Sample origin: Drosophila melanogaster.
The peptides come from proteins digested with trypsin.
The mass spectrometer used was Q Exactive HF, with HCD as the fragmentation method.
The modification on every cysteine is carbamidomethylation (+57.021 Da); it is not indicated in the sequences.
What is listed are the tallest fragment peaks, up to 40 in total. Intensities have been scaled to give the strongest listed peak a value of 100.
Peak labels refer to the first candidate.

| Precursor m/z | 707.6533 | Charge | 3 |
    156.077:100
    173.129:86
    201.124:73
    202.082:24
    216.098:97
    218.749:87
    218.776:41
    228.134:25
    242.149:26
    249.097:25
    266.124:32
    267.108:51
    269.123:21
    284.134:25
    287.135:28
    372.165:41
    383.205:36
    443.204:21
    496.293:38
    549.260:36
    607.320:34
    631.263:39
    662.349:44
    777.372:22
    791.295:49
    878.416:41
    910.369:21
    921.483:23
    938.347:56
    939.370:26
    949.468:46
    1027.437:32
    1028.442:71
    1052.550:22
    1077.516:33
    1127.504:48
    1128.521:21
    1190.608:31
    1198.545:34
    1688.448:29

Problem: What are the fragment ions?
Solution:
- 156.077: y1
- 284.134: y2
- 383.205: y3
- 496.293: y4
- 1052.550: y9
- 372.165: b3
- 443.204: b4
- 631.263: b6
- 791.295: b7
- 938.347: b8
- 266.124: y2-H2O
- 267.108: y2-NH3
- 607.320: y5-NH3
- 921.483: y8-NH3
- 910.369: a8

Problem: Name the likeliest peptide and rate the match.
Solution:
* AYHAGMCFMNSNLQLVQH [99%]

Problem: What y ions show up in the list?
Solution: y1, y2, y3, y4 and y9.

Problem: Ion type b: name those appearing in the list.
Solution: b3, b4, b6, b7 and b8.

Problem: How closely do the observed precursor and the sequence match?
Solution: Calc. m/z 707.6536, error -0.4 ppm.